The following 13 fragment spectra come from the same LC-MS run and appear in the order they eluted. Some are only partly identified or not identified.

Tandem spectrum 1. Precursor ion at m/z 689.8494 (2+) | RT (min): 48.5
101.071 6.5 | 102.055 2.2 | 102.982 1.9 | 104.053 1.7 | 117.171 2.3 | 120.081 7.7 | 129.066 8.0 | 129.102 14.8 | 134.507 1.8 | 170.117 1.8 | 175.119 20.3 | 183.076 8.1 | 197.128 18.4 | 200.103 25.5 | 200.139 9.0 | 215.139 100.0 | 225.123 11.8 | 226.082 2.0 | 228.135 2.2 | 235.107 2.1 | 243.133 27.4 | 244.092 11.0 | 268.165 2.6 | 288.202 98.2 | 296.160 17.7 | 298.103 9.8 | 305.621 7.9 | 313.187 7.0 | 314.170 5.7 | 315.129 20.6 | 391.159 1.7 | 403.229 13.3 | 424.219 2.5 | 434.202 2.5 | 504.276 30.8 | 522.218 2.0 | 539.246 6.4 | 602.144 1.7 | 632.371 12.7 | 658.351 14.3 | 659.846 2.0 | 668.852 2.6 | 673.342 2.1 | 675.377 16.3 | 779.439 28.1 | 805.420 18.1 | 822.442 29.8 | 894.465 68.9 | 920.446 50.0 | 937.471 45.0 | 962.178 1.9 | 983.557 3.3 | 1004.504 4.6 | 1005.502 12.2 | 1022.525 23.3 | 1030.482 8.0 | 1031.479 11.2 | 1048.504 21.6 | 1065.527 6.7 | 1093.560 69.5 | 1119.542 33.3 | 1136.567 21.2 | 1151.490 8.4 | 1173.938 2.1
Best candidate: EIAQDFK(+43.01)TDLR
Confidence: 90%
Alternatives: none
Modified residues: carbamylation on K7 | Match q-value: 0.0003 | Residues whose order the peaks leave open: E1-I2
Identified fragments: 101.07 -> immonium Q; 102.06 -> a1; 120.08 -> immonium F; 175.12 -> y1; 200.10 -> internal-AQ; 215.14 -> a2; 225.12 -> b2-H2O; 243.13 -> b2; 244.09 -> internal-QD; 288.20 -> y2; 296.16 -> b3-H2O; 313.19 -> internal-IAQ; 314.17 -> b3; 315.13 -> internal-AQD; 391.16 -> internal-QDF; 403.23 -> y3; 424.22 -> b4-H2O; 434.20 -> internal-DFK(+43.01); 504.28 -> y4; 539.25 -> b5-H2O; 658.35 -> y5-NH3; 675.38 -> y5; 805.42 -> y6-NH3; 822.44 -> y6; 920.45 -> y7-NH3; 937.47 -> y7; 1048.50 -> y8-NH3; 1065.53 -> y8; 1119.54 -> y9-NH3; 1136.57 -> y9

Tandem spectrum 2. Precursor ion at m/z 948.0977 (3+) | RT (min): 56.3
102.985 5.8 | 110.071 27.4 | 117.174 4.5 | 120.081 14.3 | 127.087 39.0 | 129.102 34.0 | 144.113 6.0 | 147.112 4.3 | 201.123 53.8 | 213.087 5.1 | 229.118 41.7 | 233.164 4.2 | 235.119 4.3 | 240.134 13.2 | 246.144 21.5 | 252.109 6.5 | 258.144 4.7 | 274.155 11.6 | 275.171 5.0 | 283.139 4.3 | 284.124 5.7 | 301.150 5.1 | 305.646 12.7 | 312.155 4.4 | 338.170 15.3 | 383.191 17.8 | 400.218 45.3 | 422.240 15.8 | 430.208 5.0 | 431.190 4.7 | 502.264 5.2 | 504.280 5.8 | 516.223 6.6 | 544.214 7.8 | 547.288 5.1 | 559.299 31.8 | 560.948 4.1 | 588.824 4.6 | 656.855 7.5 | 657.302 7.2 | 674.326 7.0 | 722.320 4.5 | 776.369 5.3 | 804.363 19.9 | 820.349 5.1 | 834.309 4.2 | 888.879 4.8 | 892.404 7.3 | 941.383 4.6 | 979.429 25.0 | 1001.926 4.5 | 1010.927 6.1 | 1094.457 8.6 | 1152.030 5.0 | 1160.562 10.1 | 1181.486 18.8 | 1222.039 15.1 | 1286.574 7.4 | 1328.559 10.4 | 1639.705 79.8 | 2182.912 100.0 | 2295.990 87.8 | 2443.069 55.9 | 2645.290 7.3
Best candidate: VEK(+42.01)FIYENHPDVFSDSSMDHFQK with an M+1 precursor
Confidence: 99%
Alternatives: none
Modified residues: acetylation on K3 | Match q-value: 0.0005 | From protein: Myozenin-1 (Myoz1, Q9JK37) | Location: 67-89 | Residues whose order the peaks leave open: V1-E2, Y6-N8, P10-V12, S17-M18
Identified fragments: 110.07 -> immonium H; 120.08 -> immonium F; 129.10 -> y1-H2O; 147.11 -> y1; 201.12 -> a2; 213.09 -> internal-PD; 229.12 -> b2; 235.12 -> internal-HP; 252.11 -> internal-NH; 258.14 -> y2-NH3; 275.17 -> y2; 312.16 -> internal-PDV; 422.24 -> y3; 544.21 -> internal-YENH; 559.30 -> y4; 657.30 -> y5-NH3; 674.33 -> y5; 820.35 -> y14++; 888.88 -> y15++; 892.40 -> y7; 979.43 -> y8; 1001.93 -> y17-NH3++; 1094.46 -> y9; 1181.49 -> y10; 1222.04 -> y20++; 1328.56 -> y11; 1639.71 -> y14; 2182.91 -> y18; 2295.99 -> y19; 2443.07 -> y20

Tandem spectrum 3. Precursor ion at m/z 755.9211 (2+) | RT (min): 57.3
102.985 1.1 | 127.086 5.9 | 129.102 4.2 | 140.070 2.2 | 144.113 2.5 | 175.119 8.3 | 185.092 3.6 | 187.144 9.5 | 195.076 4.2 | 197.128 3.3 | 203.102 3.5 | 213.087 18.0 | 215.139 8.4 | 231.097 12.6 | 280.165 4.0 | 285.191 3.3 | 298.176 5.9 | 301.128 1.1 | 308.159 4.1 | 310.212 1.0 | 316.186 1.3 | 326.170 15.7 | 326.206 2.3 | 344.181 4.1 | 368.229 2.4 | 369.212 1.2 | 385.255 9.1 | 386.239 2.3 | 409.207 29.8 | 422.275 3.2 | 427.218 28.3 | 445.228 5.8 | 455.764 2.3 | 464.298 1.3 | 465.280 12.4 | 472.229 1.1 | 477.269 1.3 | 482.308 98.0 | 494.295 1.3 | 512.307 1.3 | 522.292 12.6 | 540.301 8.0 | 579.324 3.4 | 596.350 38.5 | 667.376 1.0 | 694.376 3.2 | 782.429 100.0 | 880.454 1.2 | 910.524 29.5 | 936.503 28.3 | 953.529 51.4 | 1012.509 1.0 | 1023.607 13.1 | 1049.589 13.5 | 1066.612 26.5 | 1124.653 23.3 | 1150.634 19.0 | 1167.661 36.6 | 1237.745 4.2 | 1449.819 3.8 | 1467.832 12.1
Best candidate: ETITLK(+43.01)WNPPLR
Confidence: 90%
Alternatives: none
Modified residues: carbamylation on K6 | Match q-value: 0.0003 | From protein: Titin (Ttn, A2ASS6) | Location: 29658-29669 | Residues whose order the peaks leave open: E1-T2, P10-L11
Identified fragments: 175.12 -> y1; 187.14 -> internal-TI-CO; 197.13 -> internal-TI-H2O; 203.10 -> a2; 213.09 -> b2-H2O; 215.14 -> internal-TI; 231.10 -> b2; 285.19 -> internal-LK(+43.01); 301.13 -> internal-WN; 316.19 -> a3; 326.17 -> b3-H2O; 344.18 -> b3; 368.23 -> y3-NH3; 385.26 -> y3; 386.24 -> internal-TLK(+43.01); 427.22 -> b4-H2O; 445.23 -> b4; 464.30 -> y4-H2O; 465.28 -> y4-NH3; 472.23 -> internal-K(+43.01)WN; 477.27 -> y7++; 482.31 -> y4; 540.30 -> b5-H2O; 579.32 -> y5-NH3; 596.35 -> y5; 782.43 -> y6; 936.50 -> y7-NH3; 953.53 -> y7; 1012.51 -> b8-NH3; 1049.59 -> y8-NH3; 1066.61 -> y8; 1150.63 -> y9-NH3; 1167.66 -> y9

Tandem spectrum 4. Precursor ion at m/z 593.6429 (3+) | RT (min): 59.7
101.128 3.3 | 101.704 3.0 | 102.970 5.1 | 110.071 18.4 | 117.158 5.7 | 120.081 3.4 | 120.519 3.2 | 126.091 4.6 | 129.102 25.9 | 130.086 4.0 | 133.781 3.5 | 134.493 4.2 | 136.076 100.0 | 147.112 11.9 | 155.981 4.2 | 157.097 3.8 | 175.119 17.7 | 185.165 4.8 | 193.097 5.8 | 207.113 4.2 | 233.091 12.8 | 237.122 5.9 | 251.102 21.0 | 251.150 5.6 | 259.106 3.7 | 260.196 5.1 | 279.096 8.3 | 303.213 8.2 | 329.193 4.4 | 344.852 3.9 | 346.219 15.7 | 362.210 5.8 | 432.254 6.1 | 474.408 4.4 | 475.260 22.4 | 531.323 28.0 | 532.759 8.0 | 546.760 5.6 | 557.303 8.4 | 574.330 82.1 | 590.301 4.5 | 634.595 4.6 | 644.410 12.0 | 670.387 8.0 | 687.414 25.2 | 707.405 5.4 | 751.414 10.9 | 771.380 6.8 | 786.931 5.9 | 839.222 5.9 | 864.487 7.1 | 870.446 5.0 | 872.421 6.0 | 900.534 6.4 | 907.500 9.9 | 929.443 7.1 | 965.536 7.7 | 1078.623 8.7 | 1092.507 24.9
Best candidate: YDGGHKLTGYIVEK(+43.01)R
Confidence: 90%
Alternatives: none
Modified residues: carbamylation on K14 | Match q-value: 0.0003 | From protein: Titin (Ttn, A2ASS6) | Location: 22088-22102 | Residues whose order the peaks leave open: Y1-D2, G3-L7
Identified fragments: 110.07 -> immonium H; 136.08 -> immonium Y; 175.12 -> y1; 251.10 -> a2; 279.10 -> b2; 329.19 -> y2-NH3; 346.22 -> y2; 475.26 -> y3; 546.76 -> b10++; 557.30 -> y4-NH3; 574.33 -> y4; 670.39 -> y5-NH3; 687.41 -> y5; 771.38 -> b7; 872.42 -> b8; 907.50 -> y7; 929.44 -> b9; 1092.51 -> b10

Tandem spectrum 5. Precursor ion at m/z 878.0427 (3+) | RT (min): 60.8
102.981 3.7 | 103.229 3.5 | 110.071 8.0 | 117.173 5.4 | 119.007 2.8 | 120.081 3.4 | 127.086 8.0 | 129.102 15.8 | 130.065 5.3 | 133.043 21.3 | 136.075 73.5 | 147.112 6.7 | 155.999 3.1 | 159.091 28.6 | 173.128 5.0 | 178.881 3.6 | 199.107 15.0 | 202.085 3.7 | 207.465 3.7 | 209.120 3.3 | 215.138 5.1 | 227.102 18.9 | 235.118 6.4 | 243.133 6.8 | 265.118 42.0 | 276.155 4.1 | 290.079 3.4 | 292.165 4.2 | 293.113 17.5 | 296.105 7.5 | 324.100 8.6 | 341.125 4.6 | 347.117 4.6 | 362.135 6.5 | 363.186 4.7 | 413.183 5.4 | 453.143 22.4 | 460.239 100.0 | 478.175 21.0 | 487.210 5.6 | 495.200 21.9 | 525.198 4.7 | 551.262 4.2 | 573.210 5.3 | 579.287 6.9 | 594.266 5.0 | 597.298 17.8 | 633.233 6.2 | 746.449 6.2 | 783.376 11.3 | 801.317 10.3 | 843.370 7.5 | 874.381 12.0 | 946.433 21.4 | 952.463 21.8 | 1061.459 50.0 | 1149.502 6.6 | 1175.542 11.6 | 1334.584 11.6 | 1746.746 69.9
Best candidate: YEC(+57.02)YK(+42.01)VPEWC(+57.02)LDYWHPSEK with an M+1 precursor
Confidence: 99%
Alternatives: none
Modified residues: carbamidomethylation on C3, acetylation on K5 and carbamidomethylation on C10 | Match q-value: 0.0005 | From protein: NADH dehydrogenase [ubiquinone] 1 beta subcomplex subunit 9 (Ndufb9, Q9CQJ8) | Location: 94-112 | Residues whose order the peaks leave open: Y1-E2, Y4-V6, P7-W9, C10-L11
Identified fragments: 110.07 -> immonium H; 129.10 -> y1-H2O; 133.04 -> immonium C(cam); 136.08 -> immonium Y; 147.11 -> y1; 159.09 -> immonium W; 199.11 -> internal-PE-CO; 227.10 -> internal-PE; 235.12 -> internal-HP; 265.12 -> a2; 276.16 -> y2; 290.08 -> internal-EC(+57.02); 293.11 -> b2; 296.11 -> internal-C(+57.02)Y-CO; 324.10 -> internal-C(+57.02)Y; 347.12 -> internal-WC(+57.02); 363.19 -> y3; 413.18 -> internal-PEW; 453.14 -> b3; 460.24 -> y4; 487.21 -> internal-YWH; 573.21 -> internal-PEWC(+57.02); 579.29 -> y5-H2O; 597.30 -> y5; 783.38 -> y6; 801.32 -> internal-PEWC(+57.02)LD; 946.43 -> y7; 1061.46 -> y8; 1334.58 -> y10; 1746.75 -> y13

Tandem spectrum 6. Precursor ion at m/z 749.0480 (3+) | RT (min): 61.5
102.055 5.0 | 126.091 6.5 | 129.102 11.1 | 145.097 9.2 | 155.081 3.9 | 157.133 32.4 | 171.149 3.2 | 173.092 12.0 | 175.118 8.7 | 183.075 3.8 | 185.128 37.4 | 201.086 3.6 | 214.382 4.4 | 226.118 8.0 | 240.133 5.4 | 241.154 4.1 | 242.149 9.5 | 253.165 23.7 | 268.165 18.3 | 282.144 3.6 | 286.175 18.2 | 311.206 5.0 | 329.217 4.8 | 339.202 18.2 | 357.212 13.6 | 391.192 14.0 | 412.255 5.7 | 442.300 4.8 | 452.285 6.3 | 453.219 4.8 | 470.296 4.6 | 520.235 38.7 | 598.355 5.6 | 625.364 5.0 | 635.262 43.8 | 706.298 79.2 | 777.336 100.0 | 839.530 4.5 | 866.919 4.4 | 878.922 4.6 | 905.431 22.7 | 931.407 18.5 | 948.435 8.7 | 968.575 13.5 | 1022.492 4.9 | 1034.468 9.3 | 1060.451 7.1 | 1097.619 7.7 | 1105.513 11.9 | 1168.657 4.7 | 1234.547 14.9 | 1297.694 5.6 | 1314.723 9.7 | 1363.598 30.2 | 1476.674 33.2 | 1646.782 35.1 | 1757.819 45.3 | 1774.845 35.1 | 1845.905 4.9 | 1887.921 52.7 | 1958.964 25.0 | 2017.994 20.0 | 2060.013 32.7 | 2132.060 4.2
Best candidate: LATALQK(+42.01)LEEAEKAADESER with an M+1 precursor
Confidence: 99%
Alternatives: none
Modified residues: acetylation on K7 | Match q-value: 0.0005 | Residues whose order the peaks leave open: L1-A2, S18-E19
Identified fragments: 102.06 -> immonium E; 126.09 -> immonium K(ac)-NH3; 145.10 -> internal-AT-CO; 155.08 -> internal-AT-H2O; 157.13 -> a2; 173.09 -> internal-AT; 175.12 -> y1; 183.08 -> internal-EA-H2O; 185.13 -> b2; 201.09 -> internal-EA; 242.15 -> internal-LQ; 268.17 -> b3-H2O; 286.18 -> b3; 329.22 -> a4; 339.20 -> b4-H2O; 357.21 -> b4; 391.19 -> y3; 412.26 -> internal-LQK(+42.01); 442.30 -> a5; 452.29 -> b5-H2O; 453.22 -> y8++; 470.30 -> b5; 520.24 -> y4; 598.36 -> b6; 635.26 -> y5; 706.30 -> y6; 777.34 -> y7; 878.92 -> y15-H2O++; 905.43 -> y8; 1034.47 -> y9; 1105.51 -> y10; 1234.55 -> y11; 1363.60 -> y12; 1476.67 -> y13; 1646.78 -> y14; 1757.82 -> y15-NH3; 1774.85 -> y15; 1887.92 -> y16; 1958.96 -> y17; 2060.01 -> y18

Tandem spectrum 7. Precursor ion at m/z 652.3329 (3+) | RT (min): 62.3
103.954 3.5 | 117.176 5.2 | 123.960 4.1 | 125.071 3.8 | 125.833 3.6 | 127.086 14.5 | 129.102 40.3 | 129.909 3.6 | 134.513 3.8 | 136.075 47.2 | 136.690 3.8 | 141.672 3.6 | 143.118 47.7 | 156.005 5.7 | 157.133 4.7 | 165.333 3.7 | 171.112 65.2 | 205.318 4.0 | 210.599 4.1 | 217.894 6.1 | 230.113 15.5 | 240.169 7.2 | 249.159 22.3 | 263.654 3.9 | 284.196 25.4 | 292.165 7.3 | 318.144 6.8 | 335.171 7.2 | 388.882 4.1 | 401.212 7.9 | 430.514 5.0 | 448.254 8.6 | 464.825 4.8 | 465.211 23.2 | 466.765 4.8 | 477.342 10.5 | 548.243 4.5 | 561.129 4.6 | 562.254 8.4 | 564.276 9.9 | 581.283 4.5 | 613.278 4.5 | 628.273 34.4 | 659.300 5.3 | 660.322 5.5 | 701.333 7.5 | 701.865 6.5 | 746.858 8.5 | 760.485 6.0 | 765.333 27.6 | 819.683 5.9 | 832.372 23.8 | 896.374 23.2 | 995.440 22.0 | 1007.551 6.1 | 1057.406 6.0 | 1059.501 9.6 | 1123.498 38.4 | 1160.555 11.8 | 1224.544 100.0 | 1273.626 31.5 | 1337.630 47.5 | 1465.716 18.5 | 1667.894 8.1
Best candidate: VAIYK(+42.01)LTGAVMHYGNM(+15.99)K with an M+1 precursor
Confidence: 99%
Alternatives: none
Modified residues: acetylation on K5 and oxidation on M16 | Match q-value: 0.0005 | From protein: Myosin-4 (Myh4, Q5SX39) | Location: 350-366 | Residues whose order the peaks leave open: V1-A2, Y4-K5, G8-A9, G14-K17
Identified fragments: 129.10 -> y1-H2O; 136.08 -> immonium Y; 143.12 -> a2; 171.11 -> b2; 230.11 -> internal-TGA; 284.20 -> b3; 401.21 -> y4-CH4SO; 465.21 -> y4; 562.25 -> y10++; 564.28 -> y5-CH4SO; 628.27 -> y5; 701.33 -> y6-CH4SO; 765.33 -> y6; 832.37 -> y7-CH4SO; 896.37 -> y7; 995.44 -> y8; 1059.50 -> y10-CH4SO; 1123.50 -> y10; 1160.56 -> y11-CH4SO; 1224.54 -> y11; 1273.63 -> y12-CH4SO; 1337.63 -> y12

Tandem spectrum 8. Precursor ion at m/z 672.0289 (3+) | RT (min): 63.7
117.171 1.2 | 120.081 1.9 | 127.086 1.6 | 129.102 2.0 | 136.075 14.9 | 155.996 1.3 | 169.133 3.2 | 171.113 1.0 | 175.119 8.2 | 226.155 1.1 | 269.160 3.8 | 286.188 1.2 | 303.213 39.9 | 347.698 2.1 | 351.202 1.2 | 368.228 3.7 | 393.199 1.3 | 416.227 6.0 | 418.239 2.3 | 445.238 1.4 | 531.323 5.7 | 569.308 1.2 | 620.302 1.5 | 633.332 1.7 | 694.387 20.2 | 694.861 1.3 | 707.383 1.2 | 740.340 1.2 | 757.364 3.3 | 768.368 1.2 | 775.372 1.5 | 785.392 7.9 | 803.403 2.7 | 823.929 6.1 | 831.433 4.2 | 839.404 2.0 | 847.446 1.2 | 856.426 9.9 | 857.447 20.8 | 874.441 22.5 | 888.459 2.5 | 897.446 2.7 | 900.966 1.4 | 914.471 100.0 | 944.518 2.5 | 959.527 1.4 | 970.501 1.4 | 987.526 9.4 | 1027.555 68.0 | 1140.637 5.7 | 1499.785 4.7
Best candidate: (+43.01)-VPKFSGGSAIIGYYLDKR
Confidence: 80%
Alternatives: VPK(+43.01)FSGGSAIIGYYLDKR (10%)
Too few site-determining ions to place the modification firmly.
From protein: Myomesin 2 (Myom2, Q14BI5) | Location: 733-750
Identified fragments, taking the likeliest candidate: 120.08 -> immonium F; 136.08 -> immonium Y; 171.11 -> internal-IG; 175.12 -> y1; 226.16 -> internal-PK; 286.19 -> y2-NH3; 303.21 -> y2; 347.70 -> y5++; 351.20 -> b3-NH3; 368.23 -> b3; 393.20 -> b8-H2O++; 418.24 -> y3; 531.32 -> y4; 694.39 -> y5; 785.39 -> b8-H2O; 803.40 -> b8; 823.93 -> y15++; 857.45 -> y6; 874.44 -> b9; 897.45 -> y7-NH3; 914.47 -> y7; 959.53 -> a10; 970.50 -> b10-NH3; 987.53 -> b10; 1027.56 -> y8; 1140.64 -> y9; 1499.79 -> y14

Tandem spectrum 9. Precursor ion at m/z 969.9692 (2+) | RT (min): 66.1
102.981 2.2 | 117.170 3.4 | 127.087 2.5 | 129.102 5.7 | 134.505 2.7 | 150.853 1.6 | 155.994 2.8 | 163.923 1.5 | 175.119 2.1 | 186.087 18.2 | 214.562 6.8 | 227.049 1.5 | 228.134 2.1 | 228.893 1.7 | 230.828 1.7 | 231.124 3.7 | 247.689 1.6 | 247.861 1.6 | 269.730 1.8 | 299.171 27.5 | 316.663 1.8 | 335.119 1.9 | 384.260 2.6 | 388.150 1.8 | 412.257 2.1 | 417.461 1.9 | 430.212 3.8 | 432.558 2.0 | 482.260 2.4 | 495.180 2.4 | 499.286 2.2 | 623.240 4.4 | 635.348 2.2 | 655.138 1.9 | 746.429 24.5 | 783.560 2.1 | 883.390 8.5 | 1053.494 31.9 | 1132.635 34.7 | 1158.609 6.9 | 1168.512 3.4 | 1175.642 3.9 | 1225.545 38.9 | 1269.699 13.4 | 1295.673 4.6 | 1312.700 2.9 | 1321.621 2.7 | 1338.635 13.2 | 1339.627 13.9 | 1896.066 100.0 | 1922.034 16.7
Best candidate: ANIMK(+42.01)LGDGLFLQC(+57.02)C(+57.02)R with an M+1 precursor
Confidence: 99%
Alternatives: none
Modified residues: acetylation on K5, carbamidomethylation on C14 and carbamidomethylation on C15 | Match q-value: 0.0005 | From protein: Isocitrate dehydrogenase [NAD] subunit gamma 1, mitochondrial (Idh3g, P70404) | Location: 222-237 | Residues whose order the peaks leave open: A1-N2, G9-L10, F11-L12
Identified fragments: 175.12 -> y1; 186.09 -> b2; 299.17 -> b3; 430.21 -> b4; 495.18 -> y3; 623.24 -> y4; 883.39 -> y6; 1053.49 -> y8; 1168.51 -> y9; 1225.55 -> y10; 1338.64 -> y11; 1339.63 -> y11 13C

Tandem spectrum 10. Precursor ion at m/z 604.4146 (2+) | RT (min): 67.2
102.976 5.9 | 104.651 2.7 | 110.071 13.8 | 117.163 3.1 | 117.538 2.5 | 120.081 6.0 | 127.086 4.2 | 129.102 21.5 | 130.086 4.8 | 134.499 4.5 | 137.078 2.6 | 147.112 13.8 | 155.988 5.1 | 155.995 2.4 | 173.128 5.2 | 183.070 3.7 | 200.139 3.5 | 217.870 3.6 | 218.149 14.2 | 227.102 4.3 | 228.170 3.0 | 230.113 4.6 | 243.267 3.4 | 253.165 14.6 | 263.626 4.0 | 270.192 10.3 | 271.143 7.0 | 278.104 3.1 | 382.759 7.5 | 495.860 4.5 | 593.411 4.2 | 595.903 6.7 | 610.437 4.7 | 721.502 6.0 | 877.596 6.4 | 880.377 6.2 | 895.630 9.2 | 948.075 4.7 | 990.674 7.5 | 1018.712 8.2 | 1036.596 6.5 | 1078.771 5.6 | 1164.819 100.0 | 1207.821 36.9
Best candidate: LRPILK(+43.01)ILAK
Confidence: 85%
Alternatives: none
Modified residues: carbamylation on K6 | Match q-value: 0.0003 | From protein: ATP-dependent 6-phosphofructokinase, muscle type (Pfkm, P47857) | Location: 745-754 | Residues whose order the peaks leave open: L1-R2, P3-L5
Identified fragments: 129.10 -> y1-H2O; 130.09 -> y1-NH3; 147.11 -> y1; 200.14 -> y2-H2O; 218.15 -> y2; 253.17 -> b2-NH3; 270.19 -> b2; 382.76 -> b6++; 593.41 -> b5; 595.90 -> precursor-NH3++; 877.60 -> b7; 990.67 -> b8; 1207.82 -> precursor

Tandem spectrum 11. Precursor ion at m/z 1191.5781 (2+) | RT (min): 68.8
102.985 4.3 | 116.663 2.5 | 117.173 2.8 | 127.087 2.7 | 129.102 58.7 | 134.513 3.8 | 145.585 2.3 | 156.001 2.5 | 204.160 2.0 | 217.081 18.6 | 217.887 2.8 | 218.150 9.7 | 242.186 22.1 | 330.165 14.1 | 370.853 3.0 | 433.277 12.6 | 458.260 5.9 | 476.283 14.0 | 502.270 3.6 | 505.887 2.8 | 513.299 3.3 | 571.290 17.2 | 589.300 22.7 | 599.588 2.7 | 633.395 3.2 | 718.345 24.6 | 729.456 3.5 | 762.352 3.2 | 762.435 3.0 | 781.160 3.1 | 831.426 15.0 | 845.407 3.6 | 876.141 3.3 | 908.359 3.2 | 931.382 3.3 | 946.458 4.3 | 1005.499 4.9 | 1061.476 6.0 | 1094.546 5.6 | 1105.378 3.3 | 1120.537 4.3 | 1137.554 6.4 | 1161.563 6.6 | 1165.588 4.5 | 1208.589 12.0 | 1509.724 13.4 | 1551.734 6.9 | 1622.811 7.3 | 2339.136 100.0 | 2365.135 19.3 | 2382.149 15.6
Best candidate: no reliable match

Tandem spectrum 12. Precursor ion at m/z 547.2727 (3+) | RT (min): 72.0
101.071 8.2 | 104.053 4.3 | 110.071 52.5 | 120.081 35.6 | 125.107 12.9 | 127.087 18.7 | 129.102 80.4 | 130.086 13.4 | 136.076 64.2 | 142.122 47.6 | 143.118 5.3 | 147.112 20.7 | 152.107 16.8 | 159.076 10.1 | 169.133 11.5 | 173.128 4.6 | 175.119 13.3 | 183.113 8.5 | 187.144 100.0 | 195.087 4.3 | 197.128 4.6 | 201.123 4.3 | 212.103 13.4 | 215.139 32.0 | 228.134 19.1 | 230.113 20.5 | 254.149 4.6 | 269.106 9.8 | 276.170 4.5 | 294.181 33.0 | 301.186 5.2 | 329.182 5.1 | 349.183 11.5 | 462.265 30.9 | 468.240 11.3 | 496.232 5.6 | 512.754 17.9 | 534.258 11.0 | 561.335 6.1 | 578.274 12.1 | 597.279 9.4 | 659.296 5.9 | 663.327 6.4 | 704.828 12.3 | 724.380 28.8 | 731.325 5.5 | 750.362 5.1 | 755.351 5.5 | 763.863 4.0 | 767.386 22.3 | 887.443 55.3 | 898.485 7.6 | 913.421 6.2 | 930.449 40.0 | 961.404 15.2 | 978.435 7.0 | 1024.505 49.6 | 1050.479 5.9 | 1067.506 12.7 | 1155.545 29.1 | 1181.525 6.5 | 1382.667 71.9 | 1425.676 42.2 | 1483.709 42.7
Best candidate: unknown

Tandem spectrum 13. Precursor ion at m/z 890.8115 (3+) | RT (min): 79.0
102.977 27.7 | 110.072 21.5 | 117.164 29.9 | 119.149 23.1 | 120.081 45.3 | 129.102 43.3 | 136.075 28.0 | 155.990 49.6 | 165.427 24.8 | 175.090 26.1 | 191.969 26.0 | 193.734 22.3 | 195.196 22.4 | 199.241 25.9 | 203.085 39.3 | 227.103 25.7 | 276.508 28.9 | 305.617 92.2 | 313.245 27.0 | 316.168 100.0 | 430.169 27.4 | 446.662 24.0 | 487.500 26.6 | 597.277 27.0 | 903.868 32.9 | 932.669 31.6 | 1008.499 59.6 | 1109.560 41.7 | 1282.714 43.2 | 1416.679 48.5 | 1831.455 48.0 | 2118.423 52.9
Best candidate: MALVGLGVSHSVLK(+42.01)QVAEQFLNMR with an M+1 precursor
Confidence: 45%
Alternatives: none
Identified fragments: 110.07 -> immonium H; 120.08 -> immonium F; 175.09 -> a2; 203.09 -> b2; 316.17 -> b3; 1008.50 -> y8

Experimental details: Organism: Mus musculus. The sample: genotype: PABPN1 knockdown (shRNA); extract: acetyl-lysine peptide enrichment. Peptides were produced with trypsin as the protease. Acquisition instrument: Q Exactive.